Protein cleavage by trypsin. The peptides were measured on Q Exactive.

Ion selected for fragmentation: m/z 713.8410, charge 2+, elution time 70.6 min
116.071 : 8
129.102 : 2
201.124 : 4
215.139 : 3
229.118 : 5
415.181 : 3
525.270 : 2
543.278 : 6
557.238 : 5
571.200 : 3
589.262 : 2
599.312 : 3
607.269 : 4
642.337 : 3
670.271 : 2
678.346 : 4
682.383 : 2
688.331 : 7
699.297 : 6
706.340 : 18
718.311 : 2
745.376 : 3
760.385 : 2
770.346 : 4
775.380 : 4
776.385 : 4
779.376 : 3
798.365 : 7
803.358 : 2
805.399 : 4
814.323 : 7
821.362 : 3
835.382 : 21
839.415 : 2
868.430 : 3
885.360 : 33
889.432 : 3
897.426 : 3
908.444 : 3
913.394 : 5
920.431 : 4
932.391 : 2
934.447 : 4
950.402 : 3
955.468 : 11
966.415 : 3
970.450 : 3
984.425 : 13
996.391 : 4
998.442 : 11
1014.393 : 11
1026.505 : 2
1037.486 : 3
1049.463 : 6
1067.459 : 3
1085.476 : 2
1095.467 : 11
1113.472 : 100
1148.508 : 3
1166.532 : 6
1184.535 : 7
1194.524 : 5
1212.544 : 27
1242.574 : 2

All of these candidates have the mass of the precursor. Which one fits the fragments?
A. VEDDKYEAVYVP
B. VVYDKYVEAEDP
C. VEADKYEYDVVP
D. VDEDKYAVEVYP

Answer: C

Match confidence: very strong
Interpreted peaks: [(1113.47, "b9"), (1212.54, "b10"), (835.38, "b7"), (706.34, "b6"), (1095.47, "b9-H2O"), (998.44, "b8"), (116.07, "y1"), (688.33, "b6-H2O"), (543.28, "b5"), (229.12, "b2"), (557.24, "b9^2"), (1194.52, "b10-H2O"), (678.35, "a6"), (201.12, "a2"), (970.45, "a8"), (571.20, "YEYD internal"), (415.18, "b4"), (215.14, "y2"), (1085.48, "a9"), (525.27, "b5-H2O")]